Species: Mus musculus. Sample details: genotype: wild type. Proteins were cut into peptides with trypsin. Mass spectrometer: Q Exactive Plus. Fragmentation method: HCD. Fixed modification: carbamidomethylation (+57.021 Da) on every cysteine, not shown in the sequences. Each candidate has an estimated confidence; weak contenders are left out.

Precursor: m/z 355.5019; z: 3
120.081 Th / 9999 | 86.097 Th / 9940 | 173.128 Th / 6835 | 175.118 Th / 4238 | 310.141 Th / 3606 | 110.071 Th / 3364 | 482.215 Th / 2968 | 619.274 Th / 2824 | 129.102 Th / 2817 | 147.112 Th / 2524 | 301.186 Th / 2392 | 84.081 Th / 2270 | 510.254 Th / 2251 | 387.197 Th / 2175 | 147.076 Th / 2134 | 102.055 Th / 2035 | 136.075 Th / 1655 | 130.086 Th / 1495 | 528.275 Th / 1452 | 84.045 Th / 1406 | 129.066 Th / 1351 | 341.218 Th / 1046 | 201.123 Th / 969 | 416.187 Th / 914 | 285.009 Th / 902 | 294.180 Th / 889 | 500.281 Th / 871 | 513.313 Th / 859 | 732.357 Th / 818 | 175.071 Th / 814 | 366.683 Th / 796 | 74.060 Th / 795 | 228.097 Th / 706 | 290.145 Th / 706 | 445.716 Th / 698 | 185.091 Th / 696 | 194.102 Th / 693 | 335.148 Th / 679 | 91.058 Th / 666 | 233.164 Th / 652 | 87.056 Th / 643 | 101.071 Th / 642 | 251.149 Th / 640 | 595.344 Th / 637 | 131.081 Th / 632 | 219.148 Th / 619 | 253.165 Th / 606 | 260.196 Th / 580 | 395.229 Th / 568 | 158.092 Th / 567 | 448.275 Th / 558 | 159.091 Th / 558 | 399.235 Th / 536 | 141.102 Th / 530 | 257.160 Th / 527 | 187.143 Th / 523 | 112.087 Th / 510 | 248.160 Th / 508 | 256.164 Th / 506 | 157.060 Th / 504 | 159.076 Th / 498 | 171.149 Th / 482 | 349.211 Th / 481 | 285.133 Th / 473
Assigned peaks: y1 = 175.118, y2 = 335.148, y3 = 482.215, y4 = 619.274, y4++ = 310.141, y5 = 732.357, y5++ = 366.683, y7++ = 445.716, b2 = 175.071, y1-NH3 = 158.092, b2-H2O = 157.060, a2 = 147.076, int(SA-CO) = 131.081, int(SA) = 159.076, int(LH) = 251.149, int(HF) = 285.133, imm. L/I = 86.097, imm. H = 110.071, imm. R-NH3 = 112.087, imm. F = 120.081
Top candidate: SSSALHFCR
Match confidence: 99%
PTMs: only the fixed ones
Monoisotopic mass: 1063.4869 Da
Precursor mass error: -2.9 ppm
Bond coverage: 6 of 8
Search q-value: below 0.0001
Source protein: Corrinoid adenosyltransferase MMAB (Mmab, Q9D273)
Taxon: Mus musculus
Order taken from the database: S3-A4